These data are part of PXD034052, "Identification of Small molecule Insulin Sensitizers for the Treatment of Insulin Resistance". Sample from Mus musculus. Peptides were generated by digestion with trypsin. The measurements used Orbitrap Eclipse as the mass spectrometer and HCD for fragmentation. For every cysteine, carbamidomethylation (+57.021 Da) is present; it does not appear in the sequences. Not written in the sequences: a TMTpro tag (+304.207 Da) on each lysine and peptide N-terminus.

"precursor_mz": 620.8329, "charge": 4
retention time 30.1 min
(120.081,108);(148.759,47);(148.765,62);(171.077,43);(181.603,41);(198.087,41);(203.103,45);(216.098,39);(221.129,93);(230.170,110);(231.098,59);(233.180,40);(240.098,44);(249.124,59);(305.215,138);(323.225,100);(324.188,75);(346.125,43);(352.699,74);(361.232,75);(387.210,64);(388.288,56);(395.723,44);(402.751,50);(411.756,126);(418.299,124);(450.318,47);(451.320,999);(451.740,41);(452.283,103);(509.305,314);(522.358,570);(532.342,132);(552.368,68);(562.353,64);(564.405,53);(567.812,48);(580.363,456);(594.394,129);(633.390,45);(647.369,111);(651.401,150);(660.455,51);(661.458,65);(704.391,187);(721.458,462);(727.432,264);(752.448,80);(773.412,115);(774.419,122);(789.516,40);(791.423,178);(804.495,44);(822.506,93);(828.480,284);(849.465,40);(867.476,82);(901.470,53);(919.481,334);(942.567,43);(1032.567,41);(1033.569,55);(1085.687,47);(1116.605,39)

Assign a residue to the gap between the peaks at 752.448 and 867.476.
The observed gap, 115.028, agrees with the residue mass of aspartate (D), 115.027.

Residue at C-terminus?
Lysine [K].

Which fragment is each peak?
y1 451.320, y2 522.358, y3 651.401, y4 752.448, y5 867.476, b1 452.283, b2 509.305, b4 721.458, b5 822.506, y3-H2O 633.390, y5-H2O 849.465, b5-H2O 804.495, a3 594.394, internal SAG-H2O 198.087, internal TT 203.103, internal SAG 216.098, internal TE 231.098, internal TED 346.125, immonium F 120.081, whole tag 305.215

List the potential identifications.
FGIVTSSAGTGTTEDTEAK, probability 0.99

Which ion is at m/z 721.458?
Assignment for m/z 721.458: b4, i.e. the first 4 residues (FGIV), charge 1+.

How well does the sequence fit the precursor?
The calculated m/z comes out at 620.8308, for an error of +3.5 ppm.